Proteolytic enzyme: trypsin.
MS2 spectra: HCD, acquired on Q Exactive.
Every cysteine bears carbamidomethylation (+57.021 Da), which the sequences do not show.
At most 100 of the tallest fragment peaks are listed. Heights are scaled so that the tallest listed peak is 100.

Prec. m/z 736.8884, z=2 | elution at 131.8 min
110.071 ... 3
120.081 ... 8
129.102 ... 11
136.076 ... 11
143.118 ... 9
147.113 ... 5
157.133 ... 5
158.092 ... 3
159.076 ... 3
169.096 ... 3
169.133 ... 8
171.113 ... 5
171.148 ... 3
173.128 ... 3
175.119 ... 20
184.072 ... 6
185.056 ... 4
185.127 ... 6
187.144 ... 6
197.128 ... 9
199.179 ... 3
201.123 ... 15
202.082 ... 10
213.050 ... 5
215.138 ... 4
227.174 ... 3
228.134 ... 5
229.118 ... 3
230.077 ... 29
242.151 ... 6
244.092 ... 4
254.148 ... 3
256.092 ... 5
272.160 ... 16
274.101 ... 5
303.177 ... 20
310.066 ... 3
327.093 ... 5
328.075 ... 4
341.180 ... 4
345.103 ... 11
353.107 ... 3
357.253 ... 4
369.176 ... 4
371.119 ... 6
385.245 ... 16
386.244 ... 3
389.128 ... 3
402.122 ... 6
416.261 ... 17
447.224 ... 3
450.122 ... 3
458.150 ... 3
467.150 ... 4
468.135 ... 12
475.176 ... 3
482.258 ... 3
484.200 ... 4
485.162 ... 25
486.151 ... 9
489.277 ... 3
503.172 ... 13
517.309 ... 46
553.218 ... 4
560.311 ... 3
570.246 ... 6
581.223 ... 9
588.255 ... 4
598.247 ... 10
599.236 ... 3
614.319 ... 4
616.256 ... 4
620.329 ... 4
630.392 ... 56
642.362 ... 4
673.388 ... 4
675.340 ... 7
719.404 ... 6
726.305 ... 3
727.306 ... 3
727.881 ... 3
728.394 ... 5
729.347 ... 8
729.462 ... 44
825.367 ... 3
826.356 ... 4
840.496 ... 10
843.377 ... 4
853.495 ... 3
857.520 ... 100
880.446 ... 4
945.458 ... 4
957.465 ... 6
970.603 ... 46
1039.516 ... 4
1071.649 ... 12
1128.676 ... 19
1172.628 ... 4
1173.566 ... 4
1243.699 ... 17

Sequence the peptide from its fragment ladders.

The precursor, m/z 736.8884 with charge state 2+, has neutral mass 1471.762 Da.

Series: y; read from: C-terminus; start: water plus a proton (19.018):
y1 175.119: +156.101 = R
y2 303.177: +128.058 = Q
y3 416.261: +113.084 = L/I
y4 517.309: +101.048 = T
y5 630.392: +113.083 = L/I
y6 729.462: +99.070 = V
y7 857.520: +128.058 = Q
y8 970.603: +113.083 = L/I
y9 1071.649: +101.046 = T
y10 1128.676: +57.027 = G
y11 1243.699: +115.023 = D
From the final y ion to the whole peptide (MH+): 229.07 = possibly D + N (order not shown)

b series | from N-terminus | start H+ (1.007):
b2 230.077: +229.070 = possibly D + N (order not shown)
b3 345.103: +115.026 = D
b4 402.122: +57.019 = G
b5 503.172: +101.050 = T
b6 616.256: +113.084 = L/I
b8 843.377: +227.121 = possibly A + R, or L/I + N, or Q + V (order not shown)

What the steps support is [229.070]DGTLQVLTLQR; they leave the rest open. Each L may be isoleucine.

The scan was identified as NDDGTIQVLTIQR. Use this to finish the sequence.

The gap of 229.070 is ND, calculated 229.070.
Calculated mass 1471.763 Da; observed 1471.762 Da.

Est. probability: 0.99
Peaks accounted for:
ion	m/z
y1 +R	175.119
y2 +Q	303.177
y3 +I	416.261
y4 +T	517.309
y5 +L	630.392
y6 +V	729.462
y7 +Q	857.520
y8 +I	970.603
y9 +T	1071.649
y10 +G	1128.676
y11 +D	1243.699
b2 +ND	230.077
b3 +D	345.103
b4 +G	402.122
b5 +T	503.172
b6 +I	616.256
b8 +QV	843.377
y1-NH3	158.092
y7-NH3	840.496
b2-NH3	213.050
b3-H2O	327.093
b3-NH3	328.075
b5-H2O	485.162
b5-NH3	486.151
b6-H2O	598.247
b6-NH3	599.236
b7-H2O	726.305
b8-H2O	825.367
b8-NH3	826.356
a2	202.082
a5	475.176
precursor-H2O++	727.881
int. GT	159.076
int. TI-CO	187.144
int. TI-H2O	197.128
int. TI	215.138
int. QV	228.134
int. IQ	242.151
int. GTI-H2O	254.148
int. DGT-H2O	256.092
int. GTI	272.160
int. DGT	274.101
int. DDGT	389.128